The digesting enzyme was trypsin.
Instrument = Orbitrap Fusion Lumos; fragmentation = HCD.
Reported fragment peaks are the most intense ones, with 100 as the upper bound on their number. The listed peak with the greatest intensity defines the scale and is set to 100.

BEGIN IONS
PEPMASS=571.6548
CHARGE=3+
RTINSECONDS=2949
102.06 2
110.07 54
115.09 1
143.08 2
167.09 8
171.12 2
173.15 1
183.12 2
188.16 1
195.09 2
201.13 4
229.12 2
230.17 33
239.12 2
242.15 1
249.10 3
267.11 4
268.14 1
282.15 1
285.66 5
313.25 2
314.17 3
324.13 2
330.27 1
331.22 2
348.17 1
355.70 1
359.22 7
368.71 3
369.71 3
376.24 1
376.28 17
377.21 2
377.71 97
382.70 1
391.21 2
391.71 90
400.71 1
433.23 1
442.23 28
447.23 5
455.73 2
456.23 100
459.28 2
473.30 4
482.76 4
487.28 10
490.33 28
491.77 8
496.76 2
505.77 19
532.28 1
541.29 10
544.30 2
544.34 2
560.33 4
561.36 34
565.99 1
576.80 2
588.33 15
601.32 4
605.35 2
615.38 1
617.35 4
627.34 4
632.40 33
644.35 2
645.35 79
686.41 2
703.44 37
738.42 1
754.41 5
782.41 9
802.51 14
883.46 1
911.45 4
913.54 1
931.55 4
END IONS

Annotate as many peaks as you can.
376.28 y1
490.33 y2
561.36 y3
632.40 y4
703.44 y5
802.51 y6
931.55 y7
359.22 b1
487.28 b2
588.33 b3
645.35 b4
782.41 b5
391.71 b5++
911.45 b6
456.23 b6++
505.77 b7++
541.29 b8++
576.80 b9++
473.30 y2-NH3
544.34 y3-NH3
615.38 y4-NH3
686.41 y5-NH3
913.54 y7-H2O
627.34 b4-H2O
382.70 b5-H2O++
447.23 b6-H2O++
496.76 b7-H2O++
532.28 b8-H2O++
331.22 a1
459.28 a2
560.33 a3
617.35 a4
754.41 a5
883.46 a6
115.09 int. AA-CO
143.08 int. AA
167.09 int. GH-CO
171.12 int. VA
195.09 int. GH
201.13 int. EV-CO
229.12 int. EV
239.12 int. HE-CO
242.15 int. VAA
249.10 int. HE-H2O
267.11 int. HE
324.13 int. GHE
102.06 imm E
110.07 imm H
230.17 whole tag

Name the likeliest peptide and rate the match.
(tmt)-EQTGHEVAAANK(tmt) (very high, 99%)